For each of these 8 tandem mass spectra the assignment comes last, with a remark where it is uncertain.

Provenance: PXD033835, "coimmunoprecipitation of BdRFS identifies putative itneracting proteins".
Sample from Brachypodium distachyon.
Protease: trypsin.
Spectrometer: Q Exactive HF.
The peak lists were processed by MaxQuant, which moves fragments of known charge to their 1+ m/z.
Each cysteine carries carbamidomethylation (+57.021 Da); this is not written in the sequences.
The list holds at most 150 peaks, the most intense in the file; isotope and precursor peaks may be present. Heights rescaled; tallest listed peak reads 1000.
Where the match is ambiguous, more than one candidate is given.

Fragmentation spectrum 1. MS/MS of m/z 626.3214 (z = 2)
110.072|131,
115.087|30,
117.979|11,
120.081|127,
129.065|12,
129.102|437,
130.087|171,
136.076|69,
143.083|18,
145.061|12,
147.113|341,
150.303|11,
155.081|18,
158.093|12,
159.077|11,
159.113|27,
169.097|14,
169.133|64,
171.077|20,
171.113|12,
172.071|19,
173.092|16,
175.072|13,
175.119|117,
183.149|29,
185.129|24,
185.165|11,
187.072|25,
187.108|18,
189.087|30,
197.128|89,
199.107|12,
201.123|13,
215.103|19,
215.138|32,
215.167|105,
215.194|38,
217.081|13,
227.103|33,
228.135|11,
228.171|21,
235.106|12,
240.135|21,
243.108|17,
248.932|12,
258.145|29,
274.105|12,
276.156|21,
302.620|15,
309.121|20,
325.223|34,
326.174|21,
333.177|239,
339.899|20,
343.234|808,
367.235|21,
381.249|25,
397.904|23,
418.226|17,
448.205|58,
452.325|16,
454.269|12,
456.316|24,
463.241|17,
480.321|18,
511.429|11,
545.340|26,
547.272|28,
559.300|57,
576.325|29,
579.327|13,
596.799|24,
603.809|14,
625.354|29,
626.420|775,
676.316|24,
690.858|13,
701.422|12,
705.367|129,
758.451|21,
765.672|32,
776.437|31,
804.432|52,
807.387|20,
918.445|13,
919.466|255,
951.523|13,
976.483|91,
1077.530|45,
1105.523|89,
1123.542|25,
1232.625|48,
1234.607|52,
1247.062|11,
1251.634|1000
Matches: none found

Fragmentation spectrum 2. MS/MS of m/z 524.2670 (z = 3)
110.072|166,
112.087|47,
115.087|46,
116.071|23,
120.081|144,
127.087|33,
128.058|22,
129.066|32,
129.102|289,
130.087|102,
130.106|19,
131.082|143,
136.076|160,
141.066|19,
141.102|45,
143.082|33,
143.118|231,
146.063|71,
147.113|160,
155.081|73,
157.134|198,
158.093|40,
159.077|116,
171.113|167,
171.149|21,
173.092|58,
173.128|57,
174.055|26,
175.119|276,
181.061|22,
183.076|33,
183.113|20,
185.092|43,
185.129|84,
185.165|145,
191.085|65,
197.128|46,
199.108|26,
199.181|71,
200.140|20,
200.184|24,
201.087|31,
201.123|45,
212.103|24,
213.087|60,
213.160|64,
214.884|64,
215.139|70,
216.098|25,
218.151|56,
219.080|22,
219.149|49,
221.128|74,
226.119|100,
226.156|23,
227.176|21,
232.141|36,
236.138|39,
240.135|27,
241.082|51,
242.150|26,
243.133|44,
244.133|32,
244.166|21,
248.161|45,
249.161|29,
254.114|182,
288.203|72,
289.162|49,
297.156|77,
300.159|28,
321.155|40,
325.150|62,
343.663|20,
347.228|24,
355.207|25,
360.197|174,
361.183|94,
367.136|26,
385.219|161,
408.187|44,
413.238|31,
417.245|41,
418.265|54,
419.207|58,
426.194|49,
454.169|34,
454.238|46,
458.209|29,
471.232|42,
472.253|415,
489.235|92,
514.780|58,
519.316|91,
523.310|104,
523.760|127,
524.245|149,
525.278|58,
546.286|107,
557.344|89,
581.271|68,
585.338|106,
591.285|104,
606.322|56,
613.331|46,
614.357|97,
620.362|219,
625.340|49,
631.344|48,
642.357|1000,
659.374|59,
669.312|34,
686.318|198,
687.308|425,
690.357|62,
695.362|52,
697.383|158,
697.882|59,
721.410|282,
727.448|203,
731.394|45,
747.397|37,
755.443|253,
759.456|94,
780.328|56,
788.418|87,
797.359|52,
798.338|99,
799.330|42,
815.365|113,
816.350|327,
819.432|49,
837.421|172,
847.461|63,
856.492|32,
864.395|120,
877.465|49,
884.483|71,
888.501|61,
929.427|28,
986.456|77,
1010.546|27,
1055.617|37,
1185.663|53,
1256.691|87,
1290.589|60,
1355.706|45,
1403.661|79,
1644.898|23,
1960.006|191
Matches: {"RLDSIGLEN(-17.03)TEANR": "75%"}
Marked peaks: 175.119 y1; 289.162 y2; 360.197 y3; 687.308 y6; 816.350 y7; 929.427 y8; 986.456 y9; 385.219 b3; 472.253 b4; 585.338 b5; 642.357 b6; 755.443 b7; 884.483 b8; 158.093 y1-NH3; 471.232 y4-H2O; 798.338 y7-H2O; 799.330 y7-NH3; 127.087 b2-NH3(2+); 454.238 b4-H2O; 625.340 b6-NH3; 557.344 a5; 727.448 a7; 856.492 a8; 413.238 internal IGLE; 112.087 immonium R-NH3

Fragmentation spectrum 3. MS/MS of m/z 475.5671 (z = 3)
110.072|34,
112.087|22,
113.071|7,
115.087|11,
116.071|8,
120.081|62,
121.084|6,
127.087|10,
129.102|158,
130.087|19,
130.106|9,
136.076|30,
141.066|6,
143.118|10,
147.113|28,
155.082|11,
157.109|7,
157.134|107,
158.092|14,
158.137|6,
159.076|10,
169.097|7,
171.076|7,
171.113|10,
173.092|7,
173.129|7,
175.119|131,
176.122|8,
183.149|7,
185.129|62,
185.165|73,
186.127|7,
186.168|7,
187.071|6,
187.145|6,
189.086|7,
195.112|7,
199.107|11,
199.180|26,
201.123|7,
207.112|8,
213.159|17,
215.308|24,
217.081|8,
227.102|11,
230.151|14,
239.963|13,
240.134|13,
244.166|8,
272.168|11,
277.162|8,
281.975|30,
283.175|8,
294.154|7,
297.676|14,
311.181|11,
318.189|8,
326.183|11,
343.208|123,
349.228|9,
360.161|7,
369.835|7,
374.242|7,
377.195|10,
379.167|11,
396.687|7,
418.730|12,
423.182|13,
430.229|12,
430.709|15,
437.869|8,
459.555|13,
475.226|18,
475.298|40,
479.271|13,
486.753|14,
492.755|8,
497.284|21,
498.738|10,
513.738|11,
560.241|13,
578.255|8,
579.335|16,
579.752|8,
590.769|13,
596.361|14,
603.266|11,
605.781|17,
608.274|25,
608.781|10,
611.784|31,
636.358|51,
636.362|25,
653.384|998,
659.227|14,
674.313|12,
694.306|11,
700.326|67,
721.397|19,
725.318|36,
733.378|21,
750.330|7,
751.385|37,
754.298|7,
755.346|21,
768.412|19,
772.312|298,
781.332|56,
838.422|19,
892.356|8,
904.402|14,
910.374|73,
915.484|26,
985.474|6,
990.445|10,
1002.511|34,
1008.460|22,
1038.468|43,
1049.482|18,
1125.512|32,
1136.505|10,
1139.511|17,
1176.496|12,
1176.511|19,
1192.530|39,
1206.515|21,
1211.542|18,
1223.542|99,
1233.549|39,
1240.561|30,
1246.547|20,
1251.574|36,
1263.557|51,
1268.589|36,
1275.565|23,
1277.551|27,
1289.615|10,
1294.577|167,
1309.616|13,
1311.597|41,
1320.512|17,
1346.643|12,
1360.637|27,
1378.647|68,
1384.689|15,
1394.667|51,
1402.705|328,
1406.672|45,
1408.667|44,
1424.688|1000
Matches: {"IASESFDGPRPAR with a sodium ion in place of a proton (+21.982 Da) (unlocalised)": "90%"}
Protein's organism: Brachypodium distachyon
Marked peaks: 175.119 y1; 343.208 y3; 596.361 y5; 653.384 y6; 768.412 y7; 915.484 y8; 1002.511 y9; 1240.561 y11; 1311.597 y12; 185.129 b2; 423.182 b4; 772.312 b7; 157.109 y1-H2O; 158.092 y1-NH3; 326.183 y3-NH3; 579.335 y5-NH3; 636.358 y6-NH3; 751.385 y7-NH3; 985.474 y9-NH3; 492.755 y9-H2O(2+); 1136.505 y10-NH3; 1223.542 y11-NH3; 611.784 y11-H2O(2+); 1294.577 y12-NH3; 754.298 b7-H2O; 1233.549 b12-NH3; 157.134 a2; 244.166 a3; 1424.688 precursor; 127.087 internal GP-CO; 141.066 internal AS-H2O; 155.082 internal GP; 159.076 internal AS; 169.097 internal PA; 311.181 internal GPR; 112.087 immonium R-NH3; 120.081 immonium F; 121.084 immonium F isotope; 158.137 a2 isotope; 176.122 y1 isotope

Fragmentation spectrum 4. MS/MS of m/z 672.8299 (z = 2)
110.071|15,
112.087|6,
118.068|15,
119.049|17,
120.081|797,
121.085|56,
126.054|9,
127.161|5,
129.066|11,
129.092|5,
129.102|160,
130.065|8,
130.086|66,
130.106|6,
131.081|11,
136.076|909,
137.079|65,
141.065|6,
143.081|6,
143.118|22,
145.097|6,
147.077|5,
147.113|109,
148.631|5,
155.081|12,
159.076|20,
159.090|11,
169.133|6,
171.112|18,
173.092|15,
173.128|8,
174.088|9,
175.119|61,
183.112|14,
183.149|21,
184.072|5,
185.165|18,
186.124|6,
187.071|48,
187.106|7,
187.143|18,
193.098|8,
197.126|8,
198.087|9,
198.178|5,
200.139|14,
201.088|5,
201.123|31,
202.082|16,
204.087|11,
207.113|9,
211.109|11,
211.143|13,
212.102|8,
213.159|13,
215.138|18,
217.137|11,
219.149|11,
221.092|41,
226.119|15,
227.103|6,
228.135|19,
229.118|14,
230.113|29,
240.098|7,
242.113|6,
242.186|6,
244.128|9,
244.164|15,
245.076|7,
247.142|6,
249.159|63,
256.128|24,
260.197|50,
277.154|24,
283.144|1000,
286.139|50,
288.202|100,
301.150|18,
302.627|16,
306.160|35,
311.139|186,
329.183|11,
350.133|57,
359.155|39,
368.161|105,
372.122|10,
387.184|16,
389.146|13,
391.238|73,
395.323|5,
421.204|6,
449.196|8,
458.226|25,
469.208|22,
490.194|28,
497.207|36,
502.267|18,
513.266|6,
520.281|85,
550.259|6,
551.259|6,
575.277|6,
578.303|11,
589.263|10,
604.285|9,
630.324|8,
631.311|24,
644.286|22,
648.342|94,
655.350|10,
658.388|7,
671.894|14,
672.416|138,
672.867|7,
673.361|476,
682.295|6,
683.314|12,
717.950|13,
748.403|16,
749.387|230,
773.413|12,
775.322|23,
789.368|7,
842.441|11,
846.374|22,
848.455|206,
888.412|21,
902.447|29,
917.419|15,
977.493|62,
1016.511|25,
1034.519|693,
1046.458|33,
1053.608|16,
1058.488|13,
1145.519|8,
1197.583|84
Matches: {"FYGEVTQQ(+0.98)MLK": "98%"}
Modified residues: deamidation on Q8; Protein's organism: Brachypodium distachyon
Marked peaks: 147.113 y1; 260.197 y2; 391.238 y3; 520.281 y4; 648.342 y5; 749.387 y6; 848.455 y7; 977.493 y8; 1034.519 y9; 1197.583 y10; 311.139 b2; 368.161 b3; 497.207 b4; 129.102 y1-H2O; 130.086 y1-NH3; 242.186 y2-H2O; 502.267 y4-H2O; 631.311 y5-NH3; 1016.511 y9-H2O; 283.144 a2; 469.208 a4; 159.076 internal GE-CO; 173.128 internal VT-CO; 183.112 internal VT-H2O; 187.071 internal GE; 193.098 internal YG-CO; 201.123 internal VT; 211.109 internal EV-H2O; 212.102 internal TQ-H2O; 221.092 internal YG; 229.118 internal EV; 230.113 internal TQ; 286.139 internal GEV; 329.183 internal VTQ; 350.133 internal YGE; 359.155 internal TQQ(+0.98); 387.184 internal GEVT; 389.146 internal QQ(+0.98)M; 458.226 internal EVTQ; 490.194 internal TQQ(+0.98)M; 120.081 immonium F; 136.076 immonium Y; 121.085 immonium F isotope; 130.106 y1-H2O isotope; 137.079 immonium Y isotope

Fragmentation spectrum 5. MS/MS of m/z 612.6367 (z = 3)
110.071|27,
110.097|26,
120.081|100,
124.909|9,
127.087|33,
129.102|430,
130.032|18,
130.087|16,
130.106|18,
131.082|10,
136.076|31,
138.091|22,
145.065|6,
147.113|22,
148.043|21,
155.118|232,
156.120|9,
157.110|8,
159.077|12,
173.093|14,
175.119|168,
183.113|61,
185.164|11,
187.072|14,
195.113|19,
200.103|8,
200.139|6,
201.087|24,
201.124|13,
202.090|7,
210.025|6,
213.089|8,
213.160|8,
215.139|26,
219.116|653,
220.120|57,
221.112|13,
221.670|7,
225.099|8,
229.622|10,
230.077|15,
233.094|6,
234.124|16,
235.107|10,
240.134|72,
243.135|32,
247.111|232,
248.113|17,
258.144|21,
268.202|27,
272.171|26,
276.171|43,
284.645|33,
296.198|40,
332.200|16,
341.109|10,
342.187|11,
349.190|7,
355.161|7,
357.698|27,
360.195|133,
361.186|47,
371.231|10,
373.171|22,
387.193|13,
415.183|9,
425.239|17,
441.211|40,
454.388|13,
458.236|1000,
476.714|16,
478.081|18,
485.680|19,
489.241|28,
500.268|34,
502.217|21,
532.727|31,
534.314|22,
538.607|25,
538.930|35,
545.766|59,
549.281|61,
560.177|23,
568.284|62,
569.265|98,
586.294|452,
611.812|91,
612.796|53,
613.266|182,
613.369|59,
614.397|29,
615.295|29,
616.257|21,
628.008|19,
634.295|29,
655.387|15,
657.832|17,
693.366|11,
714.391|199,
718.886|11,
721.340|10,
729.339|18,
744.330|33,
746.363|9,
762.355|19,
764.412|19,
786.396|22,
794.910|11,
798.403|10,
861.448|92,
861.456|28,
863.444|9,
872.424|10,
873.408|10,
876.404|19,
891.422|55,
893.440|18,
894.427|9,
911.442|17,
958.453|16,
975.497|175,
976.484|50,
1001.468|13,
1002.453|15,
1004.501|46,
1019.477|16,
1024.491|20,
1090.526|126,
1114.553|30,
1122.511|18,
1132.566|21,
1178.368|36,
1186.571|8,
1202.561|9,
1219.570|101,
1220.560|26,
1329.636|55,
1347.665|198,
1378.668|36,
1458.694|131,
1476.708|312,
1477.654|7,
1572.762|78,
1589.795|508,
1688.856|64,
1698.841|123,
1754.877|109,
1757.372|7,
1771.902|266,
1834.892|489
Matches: {"M(+15.99)VIEKENN(+0.98)FKQPGER": "50%", "M(+15.99)VIEKEN(+0.98)NFKQPGER": "50%"}
Positional isomers that this scan does not fully resolve.
Protein's organism: Brachypodium distachyon
Marked peaks (first sequence): 175.119 y1; 361.186 y3; 458.236 y4; 229.622 y4(2+); 586.294 y5; 714.391 y6; 357.698 y6(2+); 861.456 y7; 976.484 y8; 1090.526 y9; 545.766 y9(2+); 1219.570 y10; 1347.665 y11; 1476.708 y12; 1589.795 y13; 1688.856 y14; 247.111 b2; 360.195 b3; 489.241 b4; 1122.511 b9; 1378.668 b11; 157.110 y1-H2O; 441.211 y4-NH3; 568.284 y5-H2O; 569.265 y5-NH3; 284.645 y5-H2O(2+); 1572.762 y13-NH3; 786.396 y13-H2O(2+); 183.113 b2-CH4SO; 296.198 b3-CH4SO; 342.187 b3-H2O; 425.239 b4-CH4SO; 911.442 b8-CH4SO; 1458.694 b12-NH3; 219.116 a2; 332.200 a3; 159.077 internal GE-CO; 185.164 internal VI-CO; 187.072 internal GE; 213.160 internal VI; 215.139 internal IE-CO; 230.077 internal NN(+0.98); 240.134 internal EK-H2O; 243.135 internal IE; 258.144 internal EK; 276.171 internal FK; 371.231 internal IEK; 500.268 internal IEKE; 120.081 immonium F; 220.120 a2 isotope; 248.113 b2 isotope

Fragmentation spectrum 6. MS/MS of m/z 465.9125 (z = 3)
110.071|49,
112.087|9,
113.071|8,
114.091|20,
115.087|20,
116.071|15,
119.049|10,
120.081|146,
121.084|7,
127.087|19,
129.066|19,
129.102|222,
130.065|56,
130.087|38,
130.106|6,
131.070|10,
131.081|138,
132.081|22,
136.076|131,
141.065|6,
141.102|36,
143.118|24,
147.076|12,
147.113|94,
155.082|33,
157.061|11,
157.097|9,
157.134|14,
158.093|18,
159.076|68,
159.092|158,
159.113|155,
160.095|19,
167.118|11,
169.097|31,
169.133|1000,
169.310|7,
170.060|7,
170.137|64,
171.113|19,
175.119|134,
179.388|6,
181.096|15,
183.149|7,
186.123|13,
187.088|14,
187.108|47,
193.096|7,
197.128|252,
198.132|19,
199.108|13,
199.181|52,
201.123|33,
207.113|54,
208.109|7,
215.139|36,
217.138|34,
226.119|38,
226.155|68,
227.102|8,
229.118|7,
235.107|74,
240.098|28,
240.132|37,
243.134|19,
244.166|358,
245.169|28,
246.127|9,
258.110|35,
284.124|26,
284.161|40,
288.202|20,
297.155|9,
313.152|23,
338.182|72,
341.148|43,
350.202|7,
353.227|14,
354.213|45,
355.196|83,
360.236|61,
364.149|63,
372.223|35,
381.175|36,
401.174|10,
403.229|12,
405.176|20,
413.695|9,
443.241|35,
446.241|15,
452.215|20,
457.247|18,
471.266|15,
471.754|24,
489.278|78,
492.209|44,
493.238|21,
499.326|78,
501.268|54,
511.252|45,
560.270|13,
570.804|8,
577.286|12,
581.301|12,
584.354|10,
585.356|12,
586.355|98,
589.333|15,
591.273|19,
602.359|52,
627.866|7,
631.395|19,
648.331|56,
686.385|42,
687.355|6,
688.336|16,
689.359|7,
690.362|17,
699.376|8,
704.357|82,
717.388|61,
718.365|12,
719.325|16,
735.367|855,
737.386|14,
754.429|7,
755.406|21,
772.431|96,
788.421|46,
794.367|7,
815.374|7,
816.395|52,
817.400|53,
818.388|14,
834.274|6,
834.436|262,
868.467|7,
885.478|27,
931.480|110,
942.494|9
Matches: {"SVGD(-18.01)LGPADLEGKR": "30%", "S(-18.01)VGDLGPADLEGKR": "10%"}
Positional isomers that this scan does not fully resolve.
Marked peaks (first sequence): 175.119 y1; 360.236 y3; 489.278 y4; 602.359 y5; 717.388 y6; 788.421 y7; 885.478 y8; 443.241 y8(2+); 942.494 y9; 471.754 y9(2+); 187.108 b2; 341.148 b4; 511.252 b6; 794.367 b9; 158.093 y1-NH3; 471.266 y4-H2O; 584.354 y5-H2O; 699.376 y6-H2O; 169.097 b2-H2O; 226.119 b3-H2O; 493.238 b6-H2O; 159.113 a2; 313.152 a4; 112.087 immonium R-NH3

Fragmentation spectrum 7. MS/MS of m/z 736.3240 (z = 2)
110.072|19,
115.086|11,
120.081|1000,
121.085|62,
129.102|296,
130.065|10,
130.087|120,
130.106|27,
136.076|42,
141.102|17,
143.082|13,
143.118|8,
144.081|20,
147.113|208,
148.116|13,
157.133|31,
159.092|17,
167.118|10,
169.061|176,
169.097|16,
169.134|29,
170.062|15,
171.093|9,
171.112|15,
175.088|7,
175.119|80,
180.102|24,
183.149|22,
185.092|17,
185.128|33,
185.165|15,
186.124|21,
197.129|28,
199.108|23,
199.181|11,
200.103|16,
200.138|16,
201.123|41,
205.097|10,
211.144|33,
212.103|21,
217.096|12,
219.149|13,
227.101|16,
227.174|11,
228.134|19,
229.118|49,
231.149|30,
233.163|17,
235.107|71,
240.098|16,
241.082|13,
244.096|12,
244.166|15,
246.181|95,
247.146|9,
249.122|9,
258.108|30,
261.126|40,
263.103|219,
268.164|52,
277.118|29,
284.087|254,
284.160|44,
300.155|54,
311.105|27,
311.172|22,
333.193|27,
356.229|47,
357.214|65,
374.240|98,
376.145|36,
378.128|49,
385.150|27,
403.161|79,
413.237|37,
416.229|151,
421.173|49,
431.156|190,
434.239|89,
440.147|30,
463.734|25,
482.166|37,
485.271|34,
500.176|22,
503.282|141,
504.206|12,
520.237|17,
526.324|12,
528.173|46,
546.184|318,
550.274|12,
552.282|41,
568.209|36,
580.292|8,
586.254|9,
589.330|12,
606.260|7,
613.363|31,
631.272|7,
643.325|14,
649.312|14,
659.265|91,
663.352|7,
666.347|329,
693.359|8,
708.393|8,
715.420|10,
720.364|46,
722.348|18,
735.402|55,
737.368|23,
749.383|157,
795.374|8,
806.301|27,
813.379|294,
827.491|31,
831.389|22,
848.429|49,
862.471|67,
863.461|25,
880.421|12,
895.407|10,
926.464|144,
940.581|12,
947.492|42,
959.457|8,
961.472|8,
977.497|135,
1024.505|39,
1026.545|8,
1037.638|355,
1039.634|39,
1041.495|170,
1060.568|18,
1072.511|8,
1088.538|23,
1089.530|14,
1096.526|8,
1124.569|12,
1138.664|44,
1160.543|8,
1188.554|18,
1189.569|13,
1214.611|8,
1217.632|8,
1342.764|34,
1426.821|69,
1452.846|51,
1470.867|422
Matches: {"AN(-17.03)DFDLM(+15.99)YEQVK": "75%"}
Marked peaks: 147.113 y1; 246.181 y2; 374.240 y3; 503.282 y4; 666.347 y5; 813.379 y6; 926.464 y7; 463.734 y7(2+); 1041.495 y8; 1188.554 y9; 169.061 b2; 284.087 b3; 431.156 b4; 546.184 b5; 659.265 b6; 806.301 b7; 129.102 y1-H2O; 130.087 y1-NH3; 356.229 y3-H2O; 357.214 y3-NH3; 485.271 y4-H2O; 649.312 y5-NH3; 749.383 y6-CH4SO; 795.374 y6-H2O; 862.471 y7-CH4SO; 977.497 y8-CH4SO; 1124.569 y9-CH4SO; 528.173 b5-H2O; 403.161 a4; 631.272 a6; 200.138 internal QV-CO; 201.123 internal DL-CO; 228.134 internal QV; 229.118 internal DL; 235.107 internal DF-CO; 240.098 internal EQ-H2O; 258.108 internal EQ; 261.126 internal LM(+15.99); 263.103 internal DF; 311.105 internal M(+15.99)Y; 378.128 internal DFD; 421.173 internal YEQ; 440.147 internal M(+15.99)YE; 520.237 internal YEQV; 568.209 internal M(+15.99)YEQ; 120.081 immonium F; 136.076 immonium Y; 121.085 immonium F isotope; 130.106 y1-H2O isotope; 148.116 y1 isotope

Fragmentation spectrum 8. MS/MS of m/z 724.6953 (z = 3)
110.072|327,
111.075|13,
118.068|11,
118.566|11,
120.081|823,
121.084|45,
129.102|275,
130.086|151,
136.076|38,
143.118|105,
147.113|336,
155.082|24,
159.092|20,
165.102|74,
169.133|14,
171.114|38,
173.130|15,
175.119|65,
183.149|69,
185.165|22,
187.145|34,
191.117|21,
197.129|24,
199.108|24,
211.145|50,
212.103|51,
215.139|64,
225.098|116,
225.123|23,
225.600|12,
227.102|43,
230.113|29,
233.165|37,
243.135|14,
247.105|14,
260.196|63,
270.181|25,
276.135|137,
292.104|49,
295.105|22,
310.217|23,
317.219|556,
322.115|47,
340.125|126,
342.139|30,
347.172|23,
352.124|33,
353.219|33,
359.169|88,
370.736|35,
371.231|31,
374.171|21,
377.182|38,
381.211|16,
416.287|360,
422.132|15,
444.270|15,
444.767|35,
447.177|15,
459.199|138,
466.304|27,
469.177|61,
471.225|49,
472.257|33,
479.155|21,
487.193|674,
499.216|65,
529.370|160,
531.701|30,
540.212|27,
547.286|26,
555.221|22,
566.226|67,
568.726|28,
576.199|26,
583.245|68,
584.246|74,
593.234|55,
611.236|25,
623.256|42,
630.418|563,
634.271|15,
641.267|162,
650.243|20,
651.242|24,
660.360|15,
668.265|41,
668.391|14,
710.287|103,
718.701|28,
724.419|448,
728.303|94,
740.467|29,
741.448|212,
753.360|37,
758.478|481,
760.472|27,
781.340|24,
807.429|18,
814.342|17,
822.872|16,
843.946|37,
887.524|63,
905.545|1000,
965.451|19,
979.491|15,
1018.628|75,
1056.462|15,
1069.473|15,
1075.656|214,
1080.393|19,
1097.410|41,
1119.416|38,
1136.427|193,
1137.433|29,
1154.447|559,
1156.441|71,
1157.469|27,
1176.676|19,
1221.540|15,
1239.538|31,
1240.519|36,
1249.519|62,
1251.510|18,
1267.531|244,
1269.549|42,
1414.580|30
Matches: {"HSDFPGSN(-17.03)NGTGLFQTIVGLK": "35%", "HSDFPGSNN(-17.03)GTGLFQTIVGLK": "35%"}
Positional isomers that this scan does not fully resolve.
Marked peaks (first sequence): 147.113 y1; 260.196 y2; 317.219 y3; 416.287 y4; 529.370 y5; 630.418 y6; 758.478 y7; 905.545 y8; 1018.628 y9; 1075.656 y10; 225.098 b2; 340.125 b3; 487.193 b4; 584.246 b5; 641.267 b6; 728.303 b7; 1154.447 b12; 1267.531 b13; 634.271 b13(2+); 129.102 y1-H2O; 130.086 y1-NH3; 740.467 y7-H2O; 741.448 y7-NH3; 370.736 y7-H2O(2+); 371.231 y7-NH3(2+); 444.270 y8-H2O(2+); 444.767 y8-NH3(2+); 322.115 b3-H2O; 469.177 b4-H2O; 623.256 b6-H2O; 710.287 b7-H2O; 1080.393 b11-NH3; 540.212 b11-H2O(2+); 1136.427 b12-H2O; 568.726 b12-H2O(2+); 1249.519 b13-H2O; 459.199 a4; 1239.538 a13; 143.118 internal GL-CO; 155.082 internal PG; 171.114 internal GL; 187.145 internal TI-CO; 197.129 internal TI-H2O; 212.103 internal QT-H2O; 215.139 internal TI; 230.113 internal QT; 270.181 internal IVG; 276.135 internal FQ; 359.169 internal FQT-H2O; 377.182 internal FQT; 110.072 immonium H; 120.081 immonium F; 111.075 immonium H isotope; 121.084 immonium F isotope; 1137.433 b12-H2O isotope